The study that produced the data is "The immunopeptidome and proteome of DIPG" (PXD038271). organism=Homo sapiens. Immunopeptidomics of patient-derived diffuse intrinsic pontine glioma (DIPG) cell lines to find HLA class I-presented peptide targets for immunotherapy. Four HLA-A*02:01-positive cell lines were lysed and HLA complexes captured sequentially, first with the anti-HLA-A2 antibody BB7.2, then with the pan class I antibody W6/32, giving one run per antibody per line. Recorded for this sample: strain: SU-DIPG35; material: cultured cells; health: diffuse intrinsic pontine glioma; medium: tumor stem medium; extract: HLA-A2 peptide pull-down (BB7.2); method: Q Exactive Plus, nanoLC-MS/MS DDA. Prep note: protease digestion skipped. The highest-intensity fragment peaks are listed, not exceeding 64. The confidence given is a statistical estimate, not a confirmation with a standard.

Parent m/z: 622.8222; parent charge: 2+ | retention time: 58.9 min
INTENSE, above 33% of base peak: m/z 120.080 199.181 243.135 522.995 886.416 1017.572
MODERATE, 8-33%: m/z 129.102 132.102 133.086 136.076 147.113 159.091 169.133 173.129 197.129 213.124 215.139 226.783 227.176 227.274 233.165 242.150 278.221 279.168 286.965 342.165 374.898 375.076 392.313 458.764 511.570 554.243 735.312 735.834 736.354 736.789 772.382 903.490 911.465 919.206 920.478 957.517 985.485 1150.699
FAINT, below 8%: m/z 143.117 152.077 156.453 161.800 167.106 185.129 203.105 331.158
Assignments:
132.10: y1 +L
213.12: b2 +[+42.0106]-GL
342.17: b3 +E
886.42: b8
985.49: b9 +V
242.15: y2-H2O
243.14: y2-NH3
554.24: b5-H2O
185.13: a2
Rank 1: [+42.0106]-GLETEKADVQL (confidence 99%)
Chemical formula: C53H89N13O21 | Calculated mass: 1243.6296 Da | Mass error: +0.2 ppm | Intensity explained: 26% | Bond coverage: 5 of 10 | Taxon: Homo sapiens | Neutral mass: 1243.630 Da | Residues whose order the peaks leave open: G1-L2, T4-D8